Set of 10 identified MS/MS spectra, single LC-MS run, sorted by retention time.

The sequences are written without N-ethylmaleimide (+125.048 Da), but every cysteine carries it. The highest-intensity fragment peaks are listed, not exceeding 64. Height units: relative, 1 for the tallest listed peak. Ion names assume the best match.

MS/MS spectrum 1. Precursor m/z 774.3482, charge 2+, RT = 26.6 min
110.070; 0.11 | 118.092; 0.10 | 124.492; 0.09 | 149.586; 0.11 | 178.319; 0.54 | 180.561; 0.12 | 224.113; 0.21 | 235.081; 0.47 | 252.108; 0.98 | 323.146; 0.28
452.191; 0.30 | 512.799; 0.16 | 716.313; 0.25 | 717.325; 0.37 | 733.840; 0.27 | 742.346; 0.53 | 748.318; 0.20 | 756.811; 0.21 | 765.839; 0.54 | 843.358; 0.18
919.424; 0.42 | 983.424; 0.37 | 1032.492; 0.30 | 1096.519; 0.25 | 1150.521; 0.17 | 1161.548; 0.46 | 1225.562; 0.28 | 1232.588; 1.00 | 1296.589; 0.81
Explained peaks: {"y7": 983.42, "y8 +I": 1096.52, "y9 +E": 1225.56, "y10 +A": 1296.59, "y11²⁺ +H": 717.33, "b2 +NH": 252.11, "b3 +A": 323.15, "b4 +E": 452.19, "y7-CH4SO": 919.42, "y9-CH4SO": 1161.55, "y10-CH4SO": 1232.59, "b2-NH3": 235.08, "a2": 224.11, "precursor-CH4SO²⁺": 742.35, "precursor-NH3²⁺": 765.84, "imm. H": 110.07}
Best match: NHAEIM(ox)QEEFQR
Estimated probability: 90%

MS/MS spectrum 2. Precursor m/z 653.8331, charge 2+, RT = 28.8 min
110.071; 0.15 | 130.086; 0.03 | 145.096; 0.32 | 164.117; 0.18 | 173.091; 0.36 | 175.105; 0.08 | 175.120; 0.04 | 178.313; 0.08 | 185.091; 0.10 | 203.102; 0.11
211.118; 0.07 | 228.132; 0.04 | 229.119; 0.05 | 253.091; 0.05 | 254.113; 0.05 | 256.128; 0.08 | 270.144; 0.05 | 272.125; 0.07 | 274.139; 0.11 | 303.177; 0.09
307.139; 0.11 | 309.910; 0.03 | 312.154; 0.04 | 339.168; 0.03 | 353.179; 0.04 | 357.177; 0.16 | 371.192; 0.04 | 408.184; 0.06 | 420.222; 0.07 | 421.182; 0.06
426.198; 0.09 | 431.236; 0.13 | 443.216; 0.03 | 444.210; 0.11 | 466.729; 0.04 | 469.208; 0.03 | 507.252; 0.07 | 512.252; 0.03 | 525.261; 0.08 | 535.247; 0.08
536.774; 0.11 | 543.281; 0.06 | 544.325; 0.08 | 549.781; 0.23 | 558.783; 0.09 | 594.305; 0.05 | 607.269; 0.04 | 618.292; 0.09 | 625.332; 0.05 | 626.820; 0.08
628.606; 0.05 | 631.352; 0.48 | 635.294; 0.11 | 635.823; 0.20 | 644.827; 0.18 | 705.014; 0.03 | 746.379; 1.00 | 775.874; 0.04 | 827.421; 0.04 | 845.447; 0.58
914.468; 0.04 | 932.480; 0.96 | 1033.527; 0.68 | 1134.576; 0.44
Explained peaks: {"y1 +R": 175.12, "y2 +Q": 303.18, "y3 +Q": 431.24, "y4 +L": 544.33, "y5 +S": 631.35, "y6 +D": 746.38, "y7 +V": 845.45, "y8 +S": 932.48, "y9 +T": 1033.53, "y10 +T": 1134.58, "b2 +TA": 173.09, "b3 +T": 274.14, "y8-H2O": 914.47, "y10-H2O²⁺": 558.78, "y11-H2O²⁺": 594.31, "b3-H2O": 256.13, "b4-H2O": 357.18, "b5-H2O": 444.21, "b6-H2O": 543.28, "a2": 145.10, "precursor-H2O²⁺": 644.83, "int TT-H2O": 185.09, "int TT": 203.10}
Best match: TATTSVDSLQQR
Estimated probability: 99%

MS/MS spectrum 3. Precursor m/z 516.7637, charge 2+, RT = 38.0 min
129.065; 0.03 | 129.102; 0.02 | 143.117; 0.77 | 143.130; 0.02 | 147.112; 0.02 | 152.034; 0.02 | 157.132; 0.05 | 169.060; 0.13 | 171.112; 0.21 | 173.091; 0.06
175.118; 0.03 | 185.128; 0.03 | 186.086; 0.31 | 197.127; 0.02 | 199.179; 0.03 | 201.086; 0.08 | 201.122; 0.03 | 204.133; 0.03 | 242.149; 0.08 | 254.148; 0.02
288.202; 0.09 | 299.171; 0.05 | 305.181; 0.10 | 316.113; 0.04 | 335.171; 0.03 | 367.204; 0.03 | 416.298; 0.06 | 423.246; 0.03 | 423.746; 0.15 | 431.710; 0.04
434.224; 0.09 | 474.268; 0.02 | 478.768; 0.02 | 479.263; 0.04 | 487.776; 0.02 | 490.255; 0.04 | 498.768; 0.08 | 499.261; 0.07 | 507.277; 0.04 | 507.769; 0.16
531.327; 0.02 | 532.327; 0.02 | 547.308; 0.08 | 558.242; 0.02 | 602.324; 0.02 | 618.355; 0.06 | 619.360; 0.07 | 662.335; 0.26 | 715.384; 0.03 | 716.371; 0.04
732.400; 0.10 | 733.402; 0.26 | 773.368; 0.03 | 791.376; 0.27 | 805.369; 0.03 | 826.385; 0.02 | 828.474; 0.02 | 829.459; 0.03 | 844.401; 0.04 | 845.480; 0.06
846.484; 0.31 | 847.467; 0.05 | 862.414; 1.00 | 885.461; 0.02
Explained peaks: {"y1 +K": 147.11, "y2 +G": 204.13, "y3 +T": 305.18, "y4 +E": 434.22, "y5 +I": 547.31, "y6 +D": 662.34, "y7 +E": 791.38, "y8 +A": 862.41, "y8²⁺": 431.71, "b2 +GI": 171.11, "b3 +A": 242.15, "y1-H2O": 129.10, "y7-H2O": 773.37, "y8-H2O": 844.40, "a2": 143.12, "int IA-CO": 157.13, "int AE-CO": 173.09, "int IA": 185.13, "int AE": 201.09, "int AED": 316.11}
Best match: GIAEDIETGK
Estimated probability: 99%

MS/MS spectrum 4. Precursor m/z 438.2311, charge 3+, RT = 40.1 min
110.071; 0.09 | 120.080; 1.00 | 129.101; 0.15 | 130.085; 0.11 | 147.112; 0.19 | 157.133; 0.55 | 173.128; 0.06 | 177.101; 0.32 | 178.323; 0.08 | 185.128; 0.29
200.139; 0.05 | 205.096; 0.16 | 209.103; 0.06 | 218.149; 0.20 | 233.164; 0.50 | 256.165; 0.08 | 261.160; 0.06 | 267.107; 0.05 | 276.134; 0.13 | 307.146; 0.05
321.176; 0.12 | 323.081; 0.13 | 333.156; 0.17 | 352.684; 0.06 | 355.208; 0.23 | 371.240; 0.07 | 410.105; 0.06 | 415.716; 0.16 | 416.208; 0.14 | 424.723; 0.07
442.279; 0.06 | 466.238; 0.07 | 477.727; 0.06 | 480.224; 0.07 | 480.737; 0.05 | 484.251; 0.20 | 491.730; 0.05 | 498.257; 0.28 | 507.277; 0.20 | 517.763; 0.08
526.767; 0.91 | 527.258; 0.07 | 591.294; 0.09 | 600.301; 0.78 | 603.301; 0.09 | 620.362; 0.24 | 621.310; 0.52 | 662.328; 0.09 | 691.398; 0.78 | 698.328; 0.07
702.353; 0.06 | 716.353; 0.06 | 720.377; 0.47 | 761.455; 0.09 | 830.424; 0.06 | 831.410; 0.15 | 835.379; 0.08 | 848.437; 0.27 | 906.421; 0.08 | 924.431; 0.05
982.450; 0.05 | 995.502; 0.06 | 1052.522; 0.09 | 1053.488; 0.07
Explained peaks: {"y1 +K": 147.11, "y2 +A": 218.15, "y3 +H": 355.21, "y4 +E": 484.25, "y5 +H": 621.31, "y6 +V": 720.38, "y7 +Q": 848.44, "y7²⁺": 424.72, "y8 +F": 995.50, "y8²⁺": 498.26, "y9 +G": 1052.52, "y9²⁺": 526.77, "y10²⁺ +F": 600.30, "b2 +IF": 261.16, "y1-H2O": 129.10, "y1-NH3": 130.09, "y2-H2O": 200.14, "y4-H2O": 466.24, "y5-H2O": 603.30, "y7-H2O": 830.42, "y7-NH3": 831.41, "y7-H2O²⁺": 415.72, "y7-NH3²⁺": 416.21, "y9-H2O²⁺": 517.76, "y10-H2O²⁺": 591.29, "a2": 233.16, "int FG-CO": 177.10, "int FG": 205.10, "int HA": 209.10, "int HE": 267.11, "int FQ": 276.13, "int GFQ": 333.16, "int FGFQ": 480.22, "imm. H": 110.07, "imm. F": 120.08}
Best match: IFGFQVHEHAK
Estimated probability: 99%

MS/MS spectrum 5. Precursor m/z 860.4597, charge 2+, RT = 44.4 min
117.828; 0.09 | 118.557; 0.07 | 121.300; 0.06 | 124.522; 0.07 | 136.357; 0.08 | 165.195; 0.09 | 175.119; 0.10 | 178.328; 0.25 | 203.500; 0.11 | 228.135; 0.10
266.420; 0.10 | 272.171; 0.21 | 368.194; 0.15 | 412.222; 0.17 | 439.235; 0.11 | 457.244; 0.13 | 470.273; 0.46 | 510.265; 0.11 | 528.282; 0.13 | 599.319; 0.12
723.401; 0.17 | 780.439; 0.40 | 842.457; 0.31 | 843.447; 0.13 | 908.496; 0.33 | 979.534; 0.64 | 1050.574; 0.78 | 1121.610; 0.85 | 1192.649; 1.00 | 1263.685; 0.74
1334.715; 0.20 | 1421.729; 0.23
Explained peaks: {"y1 +R": 175.12, "y2 +P": 272.17, "y4 +PT": 470.27, "y8": 780.44, "y9 +Q": 908.50, "y10 +A": 979.53, "y11 +A": 1050.57, "y12 +A": 1121.61, "y13 +A": 1192.65, "y14 +A": 1263.69, "y15 +A": 1334.72, "b3 +LGG": 228.14, "b6 +ASA": 457.24, "b7 +A": 528.28, "b8 +A": 599.32, "b5-H2O": 368.19, "b6-H2O": 439.24, "b7-H2O": 510.27}
Best match: LGGASAAAAAAQGGPVPTPR
Estimated probability: 99%

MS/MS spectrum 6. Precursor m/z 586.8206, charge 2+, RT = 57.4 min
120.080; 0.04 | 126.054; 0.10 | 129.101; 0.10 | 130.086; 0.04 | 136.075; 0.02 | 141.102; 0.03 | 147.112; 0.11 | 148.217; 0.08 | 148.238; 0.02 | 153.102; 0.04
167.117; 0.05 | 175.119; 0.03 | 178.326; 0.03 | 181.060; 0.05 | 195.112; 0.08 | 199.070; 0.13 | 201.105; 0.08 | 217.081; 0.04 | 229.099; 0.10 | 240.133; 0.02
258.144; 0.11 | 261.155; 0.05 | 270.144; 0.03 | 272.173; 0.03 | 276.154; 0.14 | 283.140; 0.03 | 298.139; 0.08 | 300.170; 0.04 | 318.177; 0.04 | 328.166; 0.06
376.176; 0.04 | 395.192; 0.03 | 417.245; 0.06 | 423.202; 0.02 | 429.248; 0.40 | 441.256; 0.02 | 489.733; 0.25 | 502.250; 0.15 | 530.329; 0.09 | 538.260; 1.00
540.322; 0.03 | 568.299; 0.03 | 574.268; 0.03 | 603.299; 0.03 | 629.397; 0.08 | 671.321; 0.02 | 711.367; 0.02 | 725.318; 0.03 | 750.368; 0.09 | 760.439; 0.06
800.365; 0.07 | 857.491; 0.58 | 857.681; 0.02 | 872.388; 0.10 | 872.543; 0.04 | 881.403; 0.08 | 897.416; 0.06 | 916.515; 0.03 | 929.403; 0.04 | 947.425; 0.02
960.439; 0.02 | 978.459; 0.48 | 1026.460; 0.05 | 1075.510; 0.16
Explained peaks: {"y1 +K": 147.11, "y2 +N": 261.16, "y3 +G": 318.18, "y4 +V": 417.25, "y5 +L": 530.33, "y6 +V": 629.40, "y7 +M": 760.44, "y8 +P": 857.49, "y8²⁺": 429.25, "b2 +ES": 217.08, "y1-H2O": 129.10, "y1-NH3": 130.09, "b2-H2O": 199.07, "b3-H2O": 298.14, "b4-H2O": 395.19, "int VPM": 328.17, "int PMVLV": 540.32}
Best match: ESVPMVLVGNK
Estimated probability: 99%

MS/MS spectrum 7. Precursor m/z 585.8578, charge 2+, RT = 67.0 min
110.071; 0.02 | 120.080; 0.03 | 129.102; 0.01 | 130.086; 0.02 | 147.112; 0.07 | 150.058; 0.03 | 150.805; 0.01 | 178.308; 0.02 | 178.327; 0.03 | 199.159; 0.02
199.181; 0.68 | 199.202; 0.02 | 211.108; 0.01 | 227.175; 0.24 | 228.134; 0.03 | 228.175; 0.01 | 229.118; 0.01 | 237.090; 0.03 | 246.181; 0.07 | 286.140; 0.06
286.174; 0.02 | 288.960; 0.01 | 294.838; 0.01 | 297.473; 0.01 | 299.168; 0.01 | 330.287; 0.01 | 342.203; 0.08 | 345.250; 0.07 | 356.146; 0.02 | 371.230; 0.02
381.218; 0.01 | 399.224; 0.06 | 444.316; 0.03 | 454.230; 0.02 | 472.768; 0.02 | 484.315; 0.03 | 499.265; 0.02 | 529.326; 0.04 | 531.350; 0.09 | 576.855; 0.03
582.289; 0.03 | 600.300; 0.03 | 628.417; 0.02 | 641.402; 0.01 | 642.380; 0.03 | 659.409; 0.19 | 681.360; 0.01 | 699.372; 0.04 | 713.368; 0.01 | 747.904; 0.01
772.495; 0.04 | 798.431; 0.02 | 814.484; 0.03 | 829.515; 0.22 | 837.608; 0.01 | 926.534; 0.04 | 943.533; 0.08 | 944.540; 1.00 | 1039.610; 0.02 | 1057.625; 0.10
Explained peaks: {"y1 +K": 147.11, "y2 +V": 246.18, "y3 +V": 345.25, "y4 +V": 444.32, "y5 +S": 531.35, "y6 +Q": 659.41, "y7 +L": 772.50, "y8 +G": 829.52, "y9 +D": 944.54, "y9²⁺": 472.77, "y10 +L": 1057.63, "b2 +LL": 227.18, "b3 +D": 342.20, "b4 +G": 399.22, "y1-H2O": 129.10, "y1-NH3": 130.09, "y6-H2O": 641.40, "y6-NH3": 642.38, "y9-H2O": 926.53, "y10-H2O": 1039.61, "b4-H2O": 381.22, "a2": 199.18, "a4": 371.23, "precursor-H2O²⁺": 576.86, "int LD": 229.12, "int LDG": 286.14, "int SVV": 286.17}
Best match: LLDGLQSVVVK
Estimated probability: 99%

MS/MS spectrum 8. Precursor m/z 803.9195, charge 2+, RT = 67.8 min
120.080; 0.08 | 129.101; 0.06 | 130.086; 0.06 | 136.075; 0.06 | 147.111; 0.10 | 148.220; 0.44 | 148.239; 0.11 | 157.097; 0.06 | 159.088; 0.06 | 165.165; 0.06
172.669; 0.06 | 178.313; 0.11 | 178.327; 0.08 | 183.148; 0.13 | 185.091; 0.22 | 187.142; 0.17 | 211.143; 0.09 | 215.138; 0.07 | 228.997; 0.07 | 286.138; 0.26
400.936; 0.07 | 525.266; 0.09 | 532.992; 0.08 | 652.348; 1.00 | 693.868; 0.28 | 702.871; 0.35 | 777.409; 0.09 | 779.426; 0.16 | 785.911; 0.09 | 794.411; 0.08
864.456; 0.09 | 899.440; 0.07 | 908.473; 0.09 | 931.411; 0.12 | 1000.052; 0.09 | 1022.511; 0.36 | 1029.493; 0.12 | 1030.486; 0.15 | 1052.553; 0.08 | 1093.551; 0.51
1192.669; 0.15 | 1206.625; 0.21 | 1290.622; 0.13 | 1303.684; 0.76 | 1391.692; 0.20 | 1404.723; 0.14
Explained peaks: {"y1 +K": 147.11, "y6": 779.43, "y7 +E": 908.47, "y8 +N": 1022.51, "y9 +A": 1093.55, "y10 +L": 1206.63, "y11 +P": 1303.68, "y11²⁺": 652.35, "y12 +T": 1404.72, "y12²⁺": 702.87, "y1-H2O": 129.10, "y1-NH3": 130.09, "y12-H2O²⁺": 693.87, "b2-H2O": 185.09, "b3-H2O": 286.14, "int PL-CO": 183.15, "int PL": 211.14, "int PLANE": 525.27, "imm. Y": 136.08}
Best match: TTTPLANEYQDLLK
Estimated probability: 99%

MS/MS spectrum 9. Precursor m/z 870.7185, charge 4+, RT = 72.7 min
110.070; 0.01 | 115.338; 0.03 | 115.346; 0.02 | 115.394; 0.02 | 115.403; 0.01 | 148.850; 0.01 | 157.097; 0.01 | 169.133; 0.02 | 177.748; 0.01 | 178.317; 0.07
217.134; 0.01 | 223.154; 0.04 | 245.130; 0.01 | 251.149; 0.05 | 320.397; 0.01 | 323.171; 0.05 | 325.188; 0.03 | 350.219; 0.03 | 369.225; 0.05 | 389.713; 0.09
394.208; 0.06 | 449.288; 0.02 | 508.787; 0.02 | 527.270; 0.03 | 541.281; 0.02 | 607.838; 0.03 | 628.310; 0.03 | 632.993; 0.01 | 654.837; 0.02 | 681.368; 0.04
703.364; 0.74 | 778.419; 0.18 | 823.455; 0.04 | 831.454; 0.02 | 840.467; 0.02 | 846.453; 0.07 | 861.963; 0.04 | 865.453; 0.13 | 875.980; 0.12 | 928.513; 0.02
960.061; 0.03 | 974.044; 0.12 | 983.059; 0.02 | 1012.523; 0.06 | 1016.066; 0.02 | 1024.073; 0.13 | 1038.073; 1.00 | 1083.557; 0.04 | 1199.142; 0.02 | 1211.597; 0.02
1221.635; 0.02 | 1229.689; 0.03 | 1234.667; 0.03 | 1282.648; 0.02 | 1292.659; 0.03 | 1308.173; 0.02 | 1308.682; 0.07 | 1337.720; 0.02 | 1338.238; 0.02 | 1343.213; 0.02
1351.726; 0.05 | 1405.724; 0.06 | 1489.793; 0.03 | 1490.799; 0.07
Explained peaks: {"y3 +PPR": 369.23, "y6 +PSQ": 681.37, "y7 +P": 778.42, "y7²⁺": 389.71, "y8 +S": 865.45, "y9 +F": 1012.52, "y10 +A": 1083.56, "y12 +PQ": 1308.68, "y12²⁺": 654.84, "y13 +P": 1405.72, "y13²⁺": 703.36, "b7": 846.45, "b9²⁺ +GL": 508.79, "b11²⁺ +PT": 607.84, "b16²⁺": 840.47, "b17²⁺ +A": 875.98, "b19²⁺ +PV": 974.04, "b20²⁺ +Q": 1038.07, "b23²⁺ +PPQ": 1199.14, "b24²⁺ +A": 1234.67, "b24³⁺": 823.46, "b26²⁺ +FS": 1351.73, "b16-H2O²⁺": 831.45, "b26-NH3²⁺": 1343.21, "int QPP": 323.17, "int PVQ": 325.19, "int PPQA": 394.21, "int PPQAFS": 628.31}
Best match: RRVFATDGLPTPPIASAPVQPPQAFSPPSQPPR
Estimated probability: 90%

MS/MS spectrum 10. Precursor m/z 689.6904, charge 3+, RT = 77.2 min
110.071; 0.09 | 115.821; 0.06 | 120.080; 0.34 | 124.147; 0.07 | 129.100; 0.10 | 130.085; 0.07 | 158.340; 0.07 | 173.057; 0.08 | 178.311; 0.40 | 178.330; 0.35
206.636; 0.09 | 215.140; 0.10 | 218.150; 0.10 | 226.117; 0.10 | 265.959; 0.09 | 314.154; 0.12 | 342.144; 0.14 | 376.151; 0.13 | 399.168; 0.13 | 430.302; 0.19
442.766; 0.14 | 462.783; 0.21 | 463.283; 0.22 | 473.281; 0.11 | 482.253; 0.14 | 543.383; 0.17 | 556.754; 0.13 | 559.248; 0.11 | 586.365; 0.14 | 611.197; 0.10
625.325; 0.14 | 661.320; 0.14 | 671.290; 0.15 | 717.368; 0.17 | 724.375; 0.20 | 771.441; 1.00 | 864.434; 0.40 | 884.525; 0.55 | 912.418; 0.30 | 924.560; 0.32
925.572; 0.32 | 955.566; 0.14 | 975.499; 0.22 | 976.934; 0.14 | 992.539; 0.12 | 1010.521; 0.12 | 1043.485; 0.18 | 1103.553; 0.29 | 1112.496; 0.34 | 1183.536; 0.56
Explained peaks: {"y4": 430.30, "y5 +I": 543.38, "y6 +C": 771.44, "y7 +I": 884.53, "y7²⁺": 442.77, "y8 +A": 955.57, "b6": 724.38, "b10": 1112.50, "b10²⁺": 556.75, "b11 +A": 1183.54, "y1-H2O": 129.10, "y1-NH3": 130.09, "int CIG": 399.17, "imm. H": 110.07}
Best match: IYHPNVTDDGAICIGLLK
Estimated probability: 90%

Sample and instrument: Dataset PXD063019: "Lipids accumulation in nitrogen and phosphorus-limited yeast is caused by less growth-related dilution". Organisms in this study: Yarrowia lipolytica and Rhodotorula toruloides. Experimental condition: strain: IFO0880; material: cells; method: label-free data-dependent acquisition, Orbitrap Fusion Lumos. Protein cleavage by trypsin. Method used for fragmentation: HCD.